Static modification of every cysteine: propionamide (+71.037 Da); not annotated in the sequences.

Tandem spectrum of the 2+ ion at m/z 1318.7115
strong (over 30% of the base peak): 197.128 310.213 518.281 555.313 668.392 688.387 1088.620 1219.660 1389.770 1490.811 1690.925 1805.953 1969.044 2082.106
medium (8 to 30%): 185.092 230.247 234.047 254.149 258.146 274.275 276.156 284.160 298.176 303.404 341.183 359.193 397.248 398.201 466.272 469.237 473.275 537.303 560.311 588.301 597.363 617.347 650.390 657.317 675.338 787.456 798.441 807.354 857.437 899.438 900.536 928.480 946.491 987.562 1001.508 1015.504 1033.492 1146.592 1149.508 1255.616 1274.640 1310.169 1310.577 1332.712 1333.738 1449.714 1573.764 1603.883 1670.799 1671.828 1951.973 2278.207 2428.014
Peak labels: 185.092 (SP internal) | 197.128 (PV internal) | 254.149 (b3-H2O) | 258.146 (y2-H2O) | 276.156 (y2) | 284.160 (SPV internal) | 298.176 (LSP internal) | 310.213 (PVI internal) | 341.183 (b4-H2O) | 359.193 (b4) | 473.275 (PVIY internal) | 518.281 (y4) | 537.303 (b6-H2O) | 555.313 (b6) | 588.301 (PVIYD internal) | 617.347 (y5) | 650.390 (b7-H2O) | 668.392 (b7) | 675.338 (PVIYDS internal) | 688.387 (y6) | 787.456 (y7) | 900.536 (y8) | 928.480 (b9-H2O) | 946.491 (b9) | 987.562 (y9) | 1015.504 (b10-H2O) | 1088.620 (y10) | 1146.592 (b11) | 1219.660 (y11) | 1389.770 (y13) | 1490.811 (y14) | 1603.883 (y15) | 1690.925 (y16) | 1805.953 (y17) | 1951.973 (y18-NH3) | 1969.044 (y18) | 2082.106 (y19) | 2278.207 (y21)
Candidates:
1. ASLSPVIYDSLTGLMTSLVAVELEK, almost certain, 99%
Mods: none; Precursor mass error: +2.1 ppm; Bonds covered: 17 of 24; From protein: Conserved oligomeric Golgi complex subunit 4 (COG4, Q9H9E3); Observed mass: 2635.408 Da

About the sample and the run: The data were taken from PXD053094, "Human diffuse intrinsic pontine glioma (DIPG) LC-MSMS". Species of origin: Homo sapiens. Whole-cell lysates of DIPG cells immunoprecipitated with anti-Flag affinity gel, eluates run on SDS-PAGE, Coomassie-stained bands excised, in-gel digested and analysed by LC-MS/MS on a Q Exactive HF; database search against human UniProt at 1% FDR. Enzyme used for proteolysis: trypsin. Precursors were fragmented using HCD; instrument: Q Exactive HF.